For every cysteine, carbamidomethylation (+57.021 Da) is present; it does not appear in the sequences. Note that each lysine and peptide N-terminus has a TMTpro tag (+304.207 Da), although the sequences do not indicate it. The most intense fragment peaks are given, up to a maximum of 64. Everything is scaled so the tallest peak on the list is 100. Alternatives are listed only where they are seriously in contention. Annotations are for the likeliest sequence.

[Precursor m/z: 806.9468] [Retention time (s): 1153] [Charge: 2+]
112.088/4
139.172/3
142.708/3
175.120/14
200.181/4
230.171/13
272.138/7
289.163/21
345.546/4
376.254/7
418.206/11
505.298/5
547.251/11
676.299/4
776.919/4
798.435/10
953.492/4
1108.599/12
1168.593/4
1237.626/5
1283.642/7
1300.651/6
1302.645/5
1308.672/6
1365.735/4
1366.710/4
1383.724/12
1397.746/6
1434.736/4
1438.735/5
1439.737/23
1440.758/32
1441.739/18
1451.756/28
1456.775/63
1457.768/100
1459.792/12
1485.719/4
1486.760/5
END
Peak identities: 175.120 (y1), 289.163 (y2), 418.206 (y3), 547.251 (y4), 676.299 (y5), 1108.599 (y6), 376.254 (b1), 505.298 (b2), 272.138 (y2-NH3), 798.435 (prec-NH3++), 112.088 (imm(R-NH3))
Candidate peptides: {"AEKEEENR": "very high, 99%"}
Monoisotopic mass: 1611.8713 Da
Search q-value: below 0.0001
Organism: Mus musculus

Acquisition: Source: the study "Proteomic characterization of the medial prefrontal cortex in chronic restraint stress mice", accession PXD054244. In terms of species, the sample is from Mus musculus. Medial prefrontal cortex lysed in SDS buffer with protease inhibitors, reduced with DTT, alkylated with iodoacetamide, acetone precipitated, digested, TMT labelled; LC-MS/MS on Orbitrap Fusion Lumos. The sample: material: medial prefrontal cortex. Digested with trypsin. Note that the instrument was Orbitrap Fusion Lumos.